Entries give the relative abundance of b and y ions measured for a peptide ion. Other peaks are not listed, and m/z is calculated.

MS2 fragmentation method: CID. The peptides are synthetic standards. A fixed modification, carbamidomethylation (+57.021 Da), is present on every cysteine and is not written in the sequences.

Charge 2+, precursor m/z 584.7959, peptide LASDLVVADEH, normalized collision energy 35
* 185.1284 = 7 (b2)
* 272.1605 = 4 (b3)
* 285.1194 = 6 (y2)
* 387.1874 = 13 (b4)
* 391.7058 = 1 (y7++)
* 400.1463 = 32 (y3)
* 449.2193 = 1 (y8++)
* 471.1834 = 61 (y4)
* 492.7353 = 5 (y9++)
* 500.2715 = 34 (b5)
* 528.2538 = 2 (y10++)
* 570.2518 = 100 (y5)
* 599.3399 = 40 (b6)
* 669.3203 = 68 (y6)
* 698.4083 = 39 (b7)
* 769.4454 = 24 (b8)
* 782.4043 = 13 (y7)
* 884.4724 = 7 (b9)
* 897.4312 = 9 (y8)
* 984.4633 = 59 (y9)
* 1013.5150 = 2 (b10)
* 1055.5004 = 4 (y10)

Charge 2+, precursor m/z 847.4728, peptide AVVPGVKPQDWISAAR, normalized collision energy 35
* 246.1561 = 1 (y2)
* 270.1812 = 1 (b3)
* 317.1932 = 1 (y3)
* 367.2340 = 1 (b4)
* 404.2252 = 1 (y4)
* 424.2554 = 2 (b5)
* 496.2822 = 1 (b10++)
* 517.3093 = 1 (y5)
* 522.2671 = 1 (y9++)
* 523.3239 = 4 (b6)
* 586.3146 = 4 (y10++)
* 589.3218 = 1 (b11++)
* 635.8488 = 1 (y11++)
* 651.4188 = 1 (b7)
* 664.3595 = 1 (y12++)
* 689.3799 = 1 (b13++)
* 703.3886 = 17 (y6)
* 712.8859 = 100 (y13++)
* 748.4716 = 1 (b8)
* 762.4201 = 14 (y14++)
* 811.9543 = 1 (y15++)
* 818.4155 = 1 (y7)
* 876.5302 = 1 (b9)
* 946.4741 = 1 (y8)
* 991.5571 = 6 (b10)
* 1043.5269 = 41 (y9)
* 1171.6218 = 10 (y10)
* 1177.6365 = 1 (b11)
* 1270.6902 = 1 (y11)
* 1290.7205 = 1 (b12)
* 1327.7117 = 2 (y12)
* 1377.7526 = 1 (b13)
* 1424.7645 = 13 (y13)
* 1448.7897 = 1 (b14)
* 1519.8268 = 1 (b15)
* 1523.8329 = 1 (y14)

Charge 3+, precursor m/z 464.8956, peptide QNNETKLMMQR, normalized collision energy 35
* 152.0924 = 2 (y2++)
* 175.1190 = 9 (y1)
* 217.6126 = 4 (y3++)
* 243.1088 = 7 (b2)
* 283.1329 = 11 (y4++)
* 303.1775 = 12 (y2)
* 339.6749 = 17 (y5++)
* 357.1517 = 7 (b3)
* 358.1721 = 4 (b6++)
* 403.7224 = 20 (y6++)
* 414.7141 = 7 (b7++)
* 434.2180 = 67 (y3)
* 454.2462 = 100 (y7++)
* 480.2344 = 3 (b8++)
* 486.1943 = 23 (b4)
* 518.7675 = 16 (y8++)
* 545.7546 = 1 (b9++)
* 565.2585 = 39 (y4)
* 575.7890 = 28 (y9++)
* 587.2420 = 2 (b5)
* 632.8105 = 8 (y10++)
* 678.3426 = 19 (y5)
* 715.3369 = 4 (b6)
* 806.4375 = 1 (y6)
* 828.4210 = 1 (b7)
* 907.4852 = 1 (y7)